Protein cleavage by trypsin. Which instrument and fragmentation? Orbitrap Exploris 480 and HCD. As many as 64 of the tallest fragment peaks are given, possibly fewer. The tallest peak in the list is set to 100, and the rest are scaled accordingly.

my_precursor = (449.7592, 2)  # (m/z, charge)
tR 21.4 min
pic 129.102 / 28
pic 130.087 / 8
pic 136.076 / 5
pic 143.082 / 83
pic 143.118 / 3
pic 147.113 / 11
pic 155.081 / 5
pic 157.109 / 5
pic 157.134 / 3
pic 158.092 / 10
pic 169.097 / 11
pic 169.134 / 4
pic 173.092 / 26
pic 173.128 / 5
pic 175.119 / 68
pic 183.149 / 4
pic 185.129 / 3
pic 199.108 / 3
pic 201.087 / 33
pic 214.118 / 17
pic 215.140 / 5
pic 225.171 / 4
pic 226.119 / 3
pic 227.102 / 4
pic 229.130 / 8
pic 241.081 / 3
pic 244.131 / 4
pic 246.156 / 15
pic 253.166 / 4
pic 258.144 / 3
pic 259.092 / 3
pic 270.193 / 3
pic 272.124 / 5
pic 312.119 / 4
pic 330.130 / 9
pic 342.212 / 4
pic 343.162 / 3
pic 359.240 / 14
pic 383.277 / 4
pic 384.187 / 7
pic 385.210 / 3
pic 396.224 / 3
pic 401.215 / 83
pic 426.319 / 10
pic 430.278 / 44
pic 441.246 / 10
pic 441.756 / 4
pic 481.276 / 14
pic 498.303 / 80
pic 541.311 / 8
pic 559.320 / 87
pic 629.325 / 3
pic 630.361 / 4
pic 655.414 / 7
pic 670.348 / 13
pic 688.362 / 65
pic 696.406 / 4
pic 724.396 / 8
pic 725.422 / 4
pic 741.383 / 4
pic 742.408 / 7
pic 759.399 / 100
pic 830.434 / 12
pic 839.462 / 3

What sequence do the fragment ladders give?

Given a precursor m/z of 449.7592 and a charge of 2+, the neutral mass equals 897.504 Da.

For the y series, read from the C-terminus and start from water plus a proton (19.018):
y1 175.119: +156.101 = R
y3 401.215: +226.096 = a gap that fits E + P (order open)
y5 629.325: +228.110 = a gap that fits D + L/I, or E + V, or M + P (order open)
y6 742.408: +113.083 = L/I
Taking the last y ion from MH+ leaves 156.10 = R

The b ions, taken from the N-terminus, build up from a proton (1.007):
b2 270.193: +269.186 = a gap that fits L/I + R (order open)
b3 383.277: +113.084 = L/I
b4 498.303: +115.026 = D
b6 724.396: +226.093 = a gap that fits E + P (order open)
Step from the last b ion to MH+ less water: 156.10 = R

Sequence with mass gaps: RLLD[226.093 Da]R. L stands for leucine or isoleucine, which have the same mass.

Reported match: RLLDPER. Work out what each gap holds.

226.093 = PE (calculated 226.095)
Its calculated mass is 897.503 Da, and the precursor gives 897.504.

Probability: 99%
Peaks accounted for: y1-H2O (157.109); y1-NH3 (158.092); y1 (175.119); b2-NH3 (253.166); b2 (270.193); b3 (383.277); y3-NH3 (384.187); y3 (401.215); p-NH3²⁺ (441.246); b4-NH3 (481.276); b4 (498.303); y5 (629.325); a6 (696.406); b6 (724.396); y6 (742.408)